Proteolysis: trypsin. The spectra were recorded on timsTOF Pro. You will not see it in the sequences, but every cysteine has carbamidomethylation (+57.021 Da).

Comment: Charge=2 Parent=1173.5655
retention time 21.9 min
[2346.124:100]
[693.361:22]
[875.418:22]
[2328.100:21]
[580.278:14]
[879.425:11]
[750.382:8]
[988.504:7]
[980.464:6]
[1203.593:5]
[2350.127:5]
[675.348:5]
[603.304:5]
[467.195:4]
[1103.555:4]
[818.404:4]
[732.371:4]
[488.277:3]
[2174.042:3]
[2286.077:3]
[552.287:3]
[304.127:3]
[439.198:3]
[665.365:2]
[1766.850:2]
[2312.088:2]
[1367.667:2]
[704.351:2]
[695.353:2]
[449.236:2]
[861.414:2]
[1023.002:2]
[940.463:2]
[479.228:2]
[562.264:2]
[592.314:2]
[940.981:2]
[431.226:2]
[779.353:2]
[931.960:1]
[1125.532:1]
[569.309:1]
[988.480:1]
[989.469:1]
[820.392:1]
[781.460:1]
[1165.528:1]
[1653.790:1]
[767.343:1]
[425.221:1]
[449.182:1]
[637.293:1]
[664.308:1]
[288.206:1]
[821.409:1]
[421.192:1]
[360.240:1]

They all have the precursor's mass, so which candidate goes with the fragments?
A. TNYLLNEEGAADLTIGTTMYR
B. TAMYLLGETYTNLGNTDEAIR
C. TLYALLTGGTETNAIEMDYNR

B
Counting the matched b and y ions gives 0 for A, 19 for B and 1 for C.

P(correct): 0.99
Explained peaks:
y2 288.206
y4 488.277
y5 603.304
y6 704.351
y7 818.404
y8 875.418
y9 988.504
y11 1203.593
y15 1653.790
y16 1766.850
y17^2 940.463
y19 2174.042
b3 304.127
b4 467.195
b5 580.278
b6 693.361
b7 750.382
b8 879.425
b9 980.464
y17-17^2 931.960
b4-18 449.182
b5-18 562.264
b6-18 675.348
b7-18 732.371
b8-18 861.414
b10-18 1125.532
a4 439.198
a5 552.287
a6 665.365
prec 2346.124
internal AMYL 479.228